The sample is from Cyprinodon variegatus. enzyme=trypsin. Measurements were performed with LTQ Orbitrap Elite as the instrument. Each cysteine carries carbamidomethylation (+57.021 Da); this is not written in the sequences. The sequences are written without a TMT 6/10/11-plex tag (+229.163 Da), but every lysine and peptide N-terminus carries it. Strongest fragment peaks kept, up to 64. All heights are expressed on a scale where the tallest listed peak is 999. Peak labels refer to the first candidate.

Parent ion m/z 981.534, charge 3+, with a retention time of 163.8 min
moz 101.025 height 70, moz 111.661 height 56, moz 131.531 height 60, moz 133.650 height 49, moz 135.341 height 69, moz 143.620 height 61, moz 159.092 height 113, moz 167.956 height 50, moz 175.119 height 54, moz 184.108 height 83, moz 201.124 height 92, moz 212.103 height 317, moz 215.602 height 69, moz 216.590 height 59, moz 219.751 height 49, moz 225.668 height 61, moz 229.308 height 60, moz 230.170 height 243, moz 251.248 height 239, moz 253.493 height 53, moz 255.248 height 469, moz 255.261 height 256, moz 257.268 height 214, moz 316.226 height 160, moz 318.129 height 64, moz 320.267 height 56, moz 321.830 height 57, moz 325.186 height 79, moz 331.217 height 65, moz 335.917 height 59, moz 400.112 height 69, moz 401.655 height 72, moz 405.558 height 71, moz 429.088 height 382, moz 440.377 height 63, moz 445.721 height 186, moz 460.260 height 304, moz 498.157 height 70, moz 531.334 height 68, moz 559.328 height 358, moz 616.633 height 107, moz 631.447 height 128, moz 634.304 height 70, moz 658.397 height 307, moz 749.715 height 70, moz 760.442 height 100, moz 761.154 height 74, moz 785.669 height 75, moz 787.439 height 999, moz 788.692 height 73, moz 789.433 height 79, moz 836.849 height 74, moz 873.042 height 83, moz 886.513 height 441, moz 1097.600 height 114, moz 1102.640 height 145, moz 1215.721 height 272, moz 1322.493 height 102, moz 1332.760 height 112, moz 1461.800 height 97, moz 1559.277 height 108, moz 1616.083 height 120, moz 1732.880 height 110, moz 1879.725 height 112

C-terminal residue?
That is arginine (R).

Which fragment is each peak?
y1 175.119, y3 631.447, y3 2+ 316.226, y8 1102.640, y9 1215.721, b2 460.260, b3 559.328, b4 658.397, b5 787.439, b6 886.513, b8 1097.600, a1 331.217, a3 531.334, internal PN-CO 184.108, internal TV 201.124, internal PN 212.103, internal PNI 325.186, imm W 159.092, intact tag 230.170

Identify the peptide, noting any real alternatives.
ETVVEVPNITWDDIGGLEDVKR (95%)

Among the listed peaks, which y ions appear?
y1, y3, y8 and y9.